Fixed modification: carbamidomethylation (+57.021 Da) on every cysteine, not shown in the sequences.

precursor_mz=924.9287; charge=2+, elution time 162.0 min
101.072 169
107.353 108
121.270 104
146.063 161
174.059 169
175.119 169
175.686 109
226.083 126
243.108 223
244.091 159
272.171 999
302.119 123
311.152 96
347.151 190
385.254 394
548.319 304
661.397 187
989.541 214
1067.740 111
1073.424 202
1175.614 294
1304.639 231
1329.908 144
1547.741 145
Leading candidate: (+42.01)-MQNEEGENVDLYIPR (99%)
Formula: C78H121N21O29S | Calculated mass: 1847.8360 Da | Cleavages seen: 11 of 14 | Protein match: 40S ribosomal protein S21 (LOC112275640, A9RI12) | Organism: Physcomitrium patens | Order not shown by the fragments: N3-E4, G6-E7, N8-V9
Interpreted peaks: 101.072 imm. Q | 146.063 a1 | 174.059 b1 | 175.119 y1 | 226.083 internal-NE-H2O | 243.108 internal-QN | 244.091 internal-NE | 272.171 y2 | 302.119 b2 | 385.254 y3 | 548.319 y4 | 661.397 y5 | 989.541 y8 | 1073.424 b9 | 1175.614 y10 | 1304.639 y11 | 1547.741 y13

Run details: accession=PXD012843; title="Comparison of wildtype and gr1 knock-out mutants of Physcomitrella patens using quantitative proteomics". Sample source (organism): Physcomitrium patens. Sample details: material: protonema; treatment: high light; time: 1 h; mixed genotypes: wild type background (plastid roGFP2 sensor line) and gr1 knockout. Protease used: trypsin. Which instrument and fragmentation? Q Exactive and HCD.